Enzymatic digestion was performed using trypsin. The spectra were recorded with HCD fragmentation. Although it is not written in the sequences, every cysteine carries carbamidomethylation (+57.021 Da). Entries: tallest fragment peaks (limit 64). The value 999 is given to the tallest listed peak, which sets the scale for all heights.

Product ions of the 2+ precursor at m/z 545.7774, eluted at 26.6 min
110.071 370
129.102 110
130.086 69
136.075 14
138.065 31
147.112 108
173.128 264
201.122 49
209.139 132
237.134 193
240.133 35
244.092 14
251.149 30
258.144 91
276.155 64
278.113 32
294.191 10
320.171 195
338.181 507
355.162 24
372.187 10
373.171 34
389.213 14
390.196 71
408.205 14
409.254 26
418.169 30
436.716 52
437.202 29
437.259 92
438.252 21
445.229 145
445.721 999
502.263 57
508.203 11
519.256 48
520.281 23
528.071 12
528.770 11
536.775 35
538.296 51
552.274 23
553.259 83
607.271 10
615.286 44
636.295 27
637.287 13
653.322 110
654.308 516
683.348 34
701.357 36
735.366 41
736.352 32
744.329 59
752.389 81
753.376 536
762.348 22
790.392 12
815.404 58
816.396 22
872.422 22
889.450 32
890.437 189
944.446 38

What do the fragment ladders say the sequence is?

The precursor at m/z 545.7774, charge 2+, has a neutral mass of 1089.540 Da.

Reading from the C-terminal end, the y series starts at water plus a proton (19.018):
y1 147.112: +128.094 = K
y2 276.155: +129.043 = possibly E
y3 390.196: +114.041 = N
y4 553.259: +163.063 = Y
y5 654.308: +101.049 = T
y6 753.376: +99.068 = V
y7 890.437: +137.061 = H
Difference between MH+ and the last y ion: 200.11 = a gap consistent with L/I + S, or T + V

b ions, from the N-terminus, starting at a proton (1.007):
b2 201.122: +200.115 = a gap consistent with L/I + S, or T + V
b3 338.181: +137.059 = H
b5 538.296: +200.115 = a gap consistent with L/I + S, or T + V
b6 701.357: +163.061 = Y
b7 815.404: +114.047 = N
b8 944.446: +129.042 = possibly E
Interval from the last b ion to the full peptide (MH+ less H2O): 128.09 = K

These steps get as far as (200.115 Da)HVTYN(129.042 Da)K, leaving the gaps open.

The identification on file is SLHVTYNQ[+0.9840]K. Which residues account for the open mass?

- SL: calculated 200.116, observed 200.115
- Q[+0.9840]: calculated 129.043, observed 129.042
Whole peptide: calculated 1089.545 Da, measured 1089.540.

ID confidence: 99%
Annotated peaks:
ion	m/z
imm(H)	110.071
y1-H2O	129.102
y1-NH3	130.086
imm(Y)	136.075
y1	147.112
a2	173.128
b2	201.122
internal HV-CO	209.139
internal HV	237.134
internal NQ[+0.9840]	244.092
internal LH	251.149
y2-H2O	258.144
y2	276.155
internal YN	278.113
b3-H2O	320.171
b3	338.181
y3-H2O	372.187
y3-NH3	373.171
y3	390.196
b7²⁺	408.205
y7-H2O²⁺	436.716
y7²⁺	445.721
y8²⁺	502.263
internal TYNQ[+0.9840]	508.203
b5-H2O	520.281
parent-H2O²⁺	536.775
b5	538.296
y4	553.259
y5-H2O	636.295
y5-NH3	637.287
y5	654.308
b6-H2O	683.348
b6	701.357
y6-H2O	735.366
y6-NH3	736.352
y6	753.376
b7	815.404
y7-H2O	872.422
y7	890.437
b8	944.446